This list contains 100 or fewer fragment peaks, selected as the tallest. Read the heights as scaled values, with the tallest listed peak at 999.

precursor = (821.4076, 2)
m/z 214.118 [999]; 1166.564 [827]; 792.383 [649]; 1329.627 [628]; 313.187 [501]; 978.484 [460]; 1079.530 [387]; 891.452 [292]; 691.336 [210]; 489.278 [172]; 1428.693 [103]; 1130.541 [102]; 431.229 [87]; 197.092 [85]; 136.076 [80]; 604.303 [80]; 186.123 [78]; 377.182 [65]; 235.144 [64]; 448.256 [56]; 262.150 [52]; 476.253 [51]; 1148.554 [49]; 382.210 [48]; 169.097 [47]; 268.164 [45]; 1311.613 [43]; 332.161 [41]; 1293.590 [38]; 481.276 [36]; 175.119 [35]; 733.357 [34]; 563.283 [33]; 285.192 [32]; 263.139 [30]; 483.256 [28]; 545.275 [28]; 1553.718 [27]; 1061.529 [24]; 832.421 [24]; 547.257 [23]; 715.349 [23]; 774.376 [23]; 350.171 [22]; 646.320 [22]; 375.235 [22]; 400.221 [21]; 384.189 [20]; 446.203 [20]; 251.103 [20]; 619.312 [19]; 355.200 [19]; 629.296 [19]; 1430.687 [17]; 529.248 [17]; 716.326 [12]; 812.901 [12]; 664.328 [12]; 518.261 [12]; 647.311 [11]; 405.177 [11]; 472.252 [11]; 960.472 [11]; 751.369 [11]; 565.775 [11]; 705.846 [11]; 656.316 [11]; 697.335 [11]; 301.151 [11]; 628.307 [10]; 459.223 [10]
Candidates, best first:
1) VNVYSTSVTSDNLSR, very strong
PTMs: none
Chemical formula: C68H112N20O27
Mass error: +0.0 ppm
Explained intensity: 89%
Bond coverage: 13 of 14
Source protein: Microtubule-associated protein RP/EB family member 1 (MAPRE1, Q15691)
Neutral mass: 1640.801 Da
Residues the ladder does not order: V1-N2
Peaks accounted for:
y1+: 175.119
y2+: 262.150
y3+: 375.235
y4+: 489.278
y5+: 604.303
y6+: 691.336
y7+: 792.383
y8+: 891.452
y9+: 978.484
y10+: 1079.530
y11+: 1166.564
y12+: 1329.627
y13+: 1428.693
b2+: 214.118
b3+: 313.187
b4+: 476.253
b5+: 563.283
b6+: 664.328
y4-NH3+: 472.252
y7-H2O+: 774.376
y9-H2O+: 960.472
y10-H2O+: 1061.529
y11-H2O+: 1148.554
y12-H2O+: 1311.613
y12-H2O++: 656.316
y13-H2O++: 705.846
b2-NH3+: 197.092
b4-NH3+: 459.223
b5-H2O+: 545.275
b6-H2O+: 646.320
b7-H2O+: 733.357
b8-H2O+: 832.421
a2+: 186.123
a3+: 285.192
a4+: 448.256
prec-NH3++: 812.901
int VY-CO: 235.144
int YS: 251.103
int VY: 263.139
int VYS-H2O: 332.161
int VYS: 350.171
int NVY: 377.182
Imm-Y: 136.076

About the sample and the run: The sample was taken from Homo sapiens. Fragmentation used: HCD.